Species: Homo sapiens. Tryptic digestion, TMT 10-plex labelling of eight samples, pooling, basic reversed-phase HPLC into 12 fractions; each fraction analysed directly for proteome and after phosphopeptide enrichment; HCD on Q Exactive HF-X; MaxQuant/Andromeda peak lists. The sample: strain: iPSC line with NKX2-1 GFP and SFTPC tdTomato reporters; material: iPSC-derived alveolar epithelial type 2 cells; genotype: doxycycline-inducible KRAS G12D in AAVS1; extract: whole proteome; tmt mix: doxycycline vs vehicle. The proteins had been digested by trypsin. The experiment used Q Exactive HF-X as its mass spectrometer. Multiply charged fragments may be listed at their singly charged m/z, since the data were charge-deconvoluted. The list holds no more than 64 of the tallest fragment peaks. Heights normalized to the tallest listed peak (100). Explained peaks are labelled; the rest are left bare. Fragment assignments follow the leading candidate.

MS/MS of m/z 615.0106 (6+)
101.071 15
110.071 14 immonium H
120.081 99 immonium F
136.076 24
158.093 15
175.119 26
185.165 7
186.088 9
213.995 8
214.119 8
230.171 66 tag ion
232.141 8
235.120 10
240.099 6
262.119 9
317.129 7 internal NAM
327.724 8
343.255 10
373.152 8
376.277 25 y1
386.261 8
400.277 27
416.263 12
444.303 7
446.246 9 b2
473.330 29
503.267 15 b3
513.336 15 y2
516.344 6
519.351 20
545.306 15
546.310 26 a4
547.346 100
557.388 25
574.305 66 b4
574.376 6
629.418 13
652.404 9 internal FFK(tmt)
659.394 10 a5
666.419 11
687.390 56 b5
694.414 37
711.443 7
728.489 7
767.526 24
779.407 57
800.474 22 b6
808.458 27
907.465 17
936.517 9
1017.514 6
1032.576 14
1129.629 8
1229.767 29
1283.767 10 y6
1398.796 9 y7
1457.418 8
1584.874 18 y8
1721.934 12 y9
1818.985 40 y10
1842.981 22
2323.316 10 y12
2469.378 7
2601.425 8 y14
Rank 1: (tmt)-TDGALLVNAMFFK(tmt)PHWDEK(tmt)FHHK(tmt) (prob. 99%)
Molecular formula: C162[13C]16H266N38[15N]4O40S; Calculated monoisotopic mass: 3684.0210 Da; Error: -0.3 ppm; Intensity explained: 43%; Bonds covered: 14 of 22; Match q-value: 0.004; Protein's organism: Homo sapiens; Order not shown by the fragments: T1-D2, V7-A9, M10-F11, F12-K13, E18-H21